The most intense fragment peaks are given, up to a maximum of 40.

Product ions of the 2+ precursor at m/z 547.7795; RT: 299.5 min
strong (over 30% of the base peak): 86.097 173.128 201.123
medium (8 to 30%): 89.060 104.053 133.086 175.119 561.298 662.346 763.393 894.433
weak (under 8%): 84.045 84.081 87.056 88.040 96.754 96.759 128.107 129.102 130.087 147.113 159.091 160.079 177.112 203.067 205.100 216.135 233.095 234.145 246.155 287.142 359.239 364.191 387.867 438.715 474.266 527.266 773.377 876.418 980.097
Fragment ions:
175.12  y1+ +R
246.16  y2+ +A
359.24  y3+ +I
474.27  y4+ +D
561.30  y5+ +S
662.35  y6+ +T
763.39  y7+ +T
894.43  y8+ +M
201.12  b2+ +SI
876.42  y8-H2O+
438.72  y8-H2O++
173.13  a2+
203.07  int SD
205.10  int MT-CO
233.10  int MT
86.10  imm(L/I)
88.04  imm(D)
104.05  imm(M)
Putative peptide: SIMTTSDIAR
Confidence in the match: 99%
Calculated mass: 1093.5438 Da
Intensity explained: 79%
Bond coverage: 8 of 9
Source protein: Large ribosomal subunit protein uL4 C-terminal domain-containing protein (TRIADDRAFT_63312, B3RZ62)
Residues the ladder does not order: S1-I2

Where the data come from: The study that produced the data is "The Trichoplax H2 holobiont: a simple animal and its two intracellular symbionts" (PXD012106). The sample was sourced from Trichoplax sp. H2. Conditions of this sample: material: whole animals. The peptides come from proteins digested with trypsin. Instrument: Q Exactive, HCD.